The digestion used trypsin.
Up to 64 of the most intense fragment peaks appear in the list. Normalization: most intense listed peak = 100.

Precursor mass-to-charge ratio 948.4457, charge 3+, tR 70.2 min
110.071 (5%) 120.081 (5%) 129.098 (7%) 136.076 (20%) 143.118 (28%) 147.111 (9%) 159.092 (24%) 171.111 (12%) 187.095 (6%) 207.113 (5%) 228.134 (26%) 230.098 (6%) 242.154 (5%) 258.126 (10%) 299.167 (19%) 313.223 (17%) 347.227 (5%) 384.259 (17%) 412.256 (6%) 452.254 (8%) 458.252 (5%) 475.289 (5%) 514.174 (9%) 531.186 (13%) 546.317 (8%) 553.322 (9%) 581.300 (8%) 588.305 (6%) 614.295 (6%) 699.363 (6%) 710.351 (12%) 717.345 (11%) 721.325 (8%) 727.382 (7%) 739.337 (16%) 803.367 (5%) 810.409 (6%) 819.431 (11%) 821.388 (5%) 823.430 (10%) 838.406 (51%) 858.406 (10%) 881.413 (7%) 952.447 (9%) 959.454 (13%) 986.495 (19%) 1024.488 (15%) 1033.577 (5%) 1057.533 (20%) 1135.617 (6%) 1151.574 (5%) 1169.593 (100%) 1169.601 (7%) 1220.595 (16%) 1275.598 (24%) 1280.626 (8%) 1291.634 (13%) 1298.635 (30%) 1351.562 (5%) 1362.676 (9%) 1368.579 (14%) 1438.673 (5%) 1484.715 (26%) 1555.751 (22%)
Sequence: HQDTGSLVWNDDLAAYAYNYAQSLK - almost certain
Mods: none
Molecular formula: C127H183N33O42
Calculated monoisotopic mass: 2842.3198 Da
Share of listed intensity explained: 35%
Backbone bonds with an ion: 13 of 24
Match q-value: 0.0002
Measured neutral mass: 2842.315 Da
Order not fixed by the main ion series: H1-L7, N10-D12, N19-A21, S23-L24
Fragment annotation: imm. H 110.07; imm. Y 136.08; y(1) 147.11; imm. W 159.09; y(3) 347.23; y(4) 475.29; int(WNDD) 531.19; b(7)-H2O 721.33; b(7) 739.34; b(15)-H2O(2+) 803.37; a(8) 810.41; b(8)-NH3 821.39; y(7) 823.43; b(8) 838.41; y(8) 986.50; b(9) 1024.49; y(9) 1057.53; y(10) 1220.60; y(11) 1291.63; b(12)-NH3 1351.56; y(12) 1362.68; b(12) 1368.58